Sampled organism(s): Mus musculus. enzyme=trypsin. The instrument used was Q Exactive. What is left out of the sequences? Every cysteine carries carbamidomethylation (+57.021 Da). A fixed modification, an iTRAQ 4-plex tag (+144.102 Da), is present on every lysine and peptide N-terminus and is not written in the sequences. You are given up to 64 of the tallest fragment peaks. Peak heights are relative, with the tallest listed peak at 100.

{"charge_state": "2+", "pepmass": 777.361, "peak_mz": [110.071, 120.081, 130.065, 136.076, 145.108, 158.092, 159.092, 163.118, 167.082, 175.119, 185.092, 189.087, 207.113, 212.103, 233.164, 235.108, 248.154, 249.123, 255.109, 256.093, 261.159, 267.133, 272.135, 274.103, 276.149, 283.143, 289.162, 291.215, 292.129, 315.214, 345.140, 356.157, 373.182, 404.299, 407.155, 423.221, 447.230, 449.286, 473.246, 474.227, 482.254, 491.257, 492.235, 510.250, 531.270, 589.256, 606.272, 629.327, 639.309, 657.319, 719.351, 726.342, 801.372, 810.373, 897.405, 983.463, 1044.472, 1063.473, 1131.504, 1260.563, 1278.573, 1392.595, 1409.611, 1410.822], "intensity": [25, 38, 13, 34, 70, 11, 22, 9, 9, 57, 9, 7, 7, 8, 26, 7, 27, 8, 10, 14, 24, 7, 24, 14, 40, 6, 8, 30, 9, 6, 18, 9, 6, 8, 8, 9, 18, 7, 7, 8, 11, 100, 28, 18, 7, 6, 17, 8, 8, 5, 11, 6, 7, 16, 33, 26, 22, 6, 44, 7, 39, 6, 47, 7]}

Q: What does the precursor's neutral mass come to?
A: Taking the proton mass 1.00728 off the m/z and then multiplying by 2 gives 1552.707 Da.

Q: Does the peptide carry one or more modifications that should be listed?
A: No modifications to list.

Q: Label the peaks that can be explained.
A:
* 175.119 = y1 +R
* 289.162 = y2 +N
* 491.257 = y4 +TT
* 810.373 = y7 +GFD
* 897.405 = y8 +S
* 1044.472 = y9 +F
* 1131.504 = y10 +S
* 1278.573 = y11 +F
* 276.149 = b1 +M
* 423.221 = b2 +F
* 510.250 = b3 +S
* 657.319 = b4 +F
* 801.372 = b6 +SG
* 1063.473 = b8 +FD
* 158.092 = y1-NH3
* 272.135 = y2-NH3
* 373.182 = y3-NH3
* 473.246 = y4-H2O
* 474.227 = y4-NH3
* 589.256 = y5-NH3
* 1260.563 = y11-H2O
* 492.235 = b3-H2O
* 639.309 = b4-H2O
* 726.342 = b5-H2O
* 248.154 = a1
* 482.254 = a3
* 629.327 = a4
* 207.113 = internal-FS-CO
* 235.108 = internal-FS
* 292.129 = internal-FSG
* 407.155 = internal-SGFD
* 120.081 = Imm-F
* 145.108 = intact tag

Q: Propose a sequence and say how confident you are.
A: MFSFSGFDTTNR (prob. 99%)